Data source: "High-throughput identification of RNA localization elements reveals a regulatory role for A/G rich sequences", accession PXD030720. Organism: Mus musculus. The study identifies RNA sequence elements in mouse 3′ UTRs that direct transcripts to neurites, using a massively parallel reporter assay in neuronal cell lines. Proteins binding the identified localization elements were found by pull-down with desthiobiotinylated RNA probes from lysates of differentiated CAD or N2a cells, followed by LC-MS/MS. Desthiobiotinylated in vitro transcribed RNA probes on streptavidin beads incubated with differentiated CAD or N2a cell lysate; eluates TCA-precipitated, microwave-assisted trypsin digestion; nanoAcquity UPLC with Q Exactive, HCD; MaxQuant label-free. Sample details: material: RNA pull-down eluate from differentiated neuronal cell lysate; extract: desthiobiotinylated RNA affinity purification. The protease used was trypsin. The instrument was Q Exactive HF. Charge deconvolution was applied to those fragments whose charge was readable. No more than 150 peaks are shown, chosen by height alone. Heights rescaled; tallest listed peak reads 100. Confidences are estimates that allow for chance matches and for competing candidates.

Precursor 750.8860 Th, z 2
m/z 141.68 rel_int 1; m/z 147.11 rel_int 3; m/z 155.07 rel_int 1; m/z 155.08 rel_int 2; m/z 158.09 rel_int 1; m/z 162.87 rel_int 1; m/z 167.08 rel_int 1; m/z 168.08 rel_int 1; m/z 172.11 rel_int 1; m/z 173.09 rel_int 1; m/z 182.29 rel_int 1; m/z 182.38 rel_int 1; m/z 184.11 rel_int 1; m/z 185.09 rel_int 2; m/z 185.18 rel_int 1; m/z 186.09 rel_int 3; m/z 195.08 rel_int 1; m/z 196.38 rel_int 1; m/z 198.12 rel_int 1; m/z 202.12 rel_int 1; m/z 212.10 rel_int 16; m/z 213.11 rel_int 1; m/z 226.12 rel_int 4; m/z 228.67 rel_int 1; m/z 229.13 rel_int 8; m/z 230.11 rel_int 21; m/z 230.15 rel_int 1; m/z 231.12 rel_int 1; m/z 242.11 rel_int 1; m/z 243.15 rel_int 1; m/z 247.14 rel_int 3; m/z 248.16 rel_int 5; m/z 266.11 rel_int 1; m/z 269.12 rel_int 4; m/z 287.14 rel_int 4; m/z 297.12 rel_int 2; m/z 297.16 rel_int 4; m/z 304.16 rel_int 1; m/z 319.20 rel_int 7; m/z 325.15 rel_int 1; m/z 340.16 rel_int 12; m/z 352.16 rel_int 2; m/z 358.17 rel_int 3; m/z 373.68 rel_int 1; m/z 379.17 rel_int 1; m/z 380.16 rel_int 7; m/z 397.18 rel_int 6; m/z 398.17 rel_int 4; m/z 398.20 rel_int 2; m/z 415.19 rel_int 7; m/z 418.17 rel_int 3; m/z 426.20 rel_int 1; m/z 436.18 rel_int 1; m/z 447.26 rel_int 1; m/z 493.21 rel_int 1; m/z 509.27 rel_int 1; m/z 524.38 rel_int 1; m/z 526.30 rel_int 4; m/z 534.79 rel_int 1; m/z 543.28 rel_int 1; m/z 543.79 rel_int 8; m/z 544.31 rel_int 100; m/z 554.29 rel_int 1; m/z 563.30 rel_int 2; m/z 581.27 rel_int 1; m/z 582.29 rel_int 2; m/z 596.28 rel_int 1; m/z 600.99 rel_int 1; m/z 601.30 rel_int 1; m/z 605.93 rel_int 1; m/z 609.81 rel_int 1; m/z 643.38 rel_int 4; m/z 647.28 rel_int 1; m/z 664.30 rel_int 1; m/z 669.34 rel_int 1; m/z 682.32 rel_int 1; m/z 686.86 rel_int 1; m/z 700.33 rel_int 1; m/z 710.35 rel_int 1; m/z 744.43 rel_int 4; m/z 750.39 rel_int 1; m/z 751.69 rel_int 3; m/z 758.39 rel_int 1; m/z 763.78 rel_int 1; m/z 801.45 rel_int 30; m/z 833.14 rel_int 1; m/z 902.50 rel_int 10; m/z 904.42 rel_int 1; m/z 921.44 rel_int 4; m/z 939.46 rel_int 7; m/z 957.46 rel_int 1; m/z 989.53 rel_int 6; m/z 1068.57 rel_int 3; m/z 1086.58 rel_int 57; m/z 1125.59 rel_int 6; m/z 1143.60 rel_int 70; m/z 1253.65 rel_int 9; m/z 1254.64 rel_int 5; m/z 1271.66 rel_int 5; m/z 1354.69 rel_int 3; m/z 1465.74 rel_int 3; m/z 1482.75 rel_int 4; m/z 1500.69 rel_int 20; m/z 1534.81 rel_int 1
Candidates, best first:
  GATQGPSTGTVPQATK | 0.99
Modifications: none
Mass error: -0.4 ppm
Protein match: Zinc finger protein 830 (Znf830, Q8R1N0)
Residues: 87-102
Ion assignments: 147.11 (y1), 155.08 (int(GP)), 158.09 (int(QG-CO)), 167.08 (int(PS-H2O)), 173.09 (int(AT)), 185.09 (int(PS)), 186.09 (int(QG)), 198.12 (int(PQ-CO)), 202.12 (a3), 212.10 (b3-H2O), 213.11 (b3-H2O M+1), 226.12 (int(PQ)), 230.11 (b3), 230.15 (y2-H2O), 231.12 (b3 M+1), 242.11 (int(GPS)), 248.16 (y2), 269.12 (int(TQG-H2O)), 287.14 (int(TQG)), 297.16 (int(PQA)), 319.20 (y3), 340.16 (b4-H2O), 358.17 (b4), 397.18 (b5-H2O), 398.17 (b5-NH3), 398.20 (int(PQAT)), 415.19 (b5), 447.26 (y4), 526.30 (y5-H2O), 534.79 (y11-H2O^2), 543.28 (int(PSTGTV)), 543.79 (y11^2), 544.31 (y5), 563.30 (y12-H2O^2), 581.27 (b7-H2O), 643.38 (y6), 682.32 (b8-H2O), 686.86 (y14^2), 700.33 (b8), 744.43 (y7), 801.45 (y8), 902.50 (y9), 939.46 (b11-H2O), 957.46 (b11), 989.53 (y10), 1068.57 (y11-H2O), 1086.58 (y11), 1125.59 (y12-H2O), 1143.60 (y12), 1253.65 (y13-H2O), 1254.64 (y13-NH3), 1271.66 (y13)